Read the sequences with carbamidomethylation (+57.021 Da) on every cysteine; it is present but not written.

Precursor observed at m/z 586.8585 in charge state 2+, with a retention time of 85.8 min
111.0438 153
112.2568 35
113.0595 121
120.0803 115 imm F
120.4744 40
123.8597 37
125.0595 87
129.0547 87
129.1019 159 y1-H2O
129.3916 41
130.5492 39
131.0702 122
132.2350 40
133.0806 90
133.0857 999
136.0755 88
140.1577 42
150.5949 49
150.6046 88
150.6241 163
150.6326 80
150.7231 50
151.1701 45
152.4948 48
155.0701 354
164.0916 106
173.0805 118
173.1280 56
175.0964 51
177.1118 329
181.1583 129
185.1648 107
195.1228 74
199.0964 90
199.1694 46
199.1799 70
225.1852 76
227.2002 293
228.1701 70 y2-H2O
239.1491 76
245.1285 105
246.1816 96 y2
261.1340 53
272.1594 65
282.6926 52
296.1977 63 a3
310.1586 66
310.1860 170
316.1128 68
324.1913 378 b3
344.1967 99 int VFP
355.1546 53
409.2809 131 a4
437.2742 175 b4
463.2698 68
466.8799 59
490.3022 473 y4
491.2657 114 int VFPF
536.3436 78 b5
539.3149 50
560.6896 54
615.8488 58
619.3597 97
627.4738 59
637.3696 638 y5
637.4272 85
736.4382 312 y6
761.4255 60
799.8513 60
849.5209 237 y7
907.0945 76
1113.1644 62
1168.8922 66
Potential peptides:
1. (pyro)-QVILVFPFVK	99%
Monoisotopic mass: 1171.7005 Da
Explained intensity: 34%
Observed mass: 1171.702 Da
Residues the ladder does not order: Q1-I3, P7-F8, V9-K10

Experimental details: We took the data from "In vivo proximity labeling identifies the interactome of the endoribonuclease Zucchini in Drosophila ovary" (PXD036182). This sample is of Drosophila melanogaster origin. Sample conditions: material: ovary; extract: streptavidin-enriched biotinylated peptides. Protease: trypsin. Fragment spectra were generated by HCD and measured on Orbitrap Eclipse.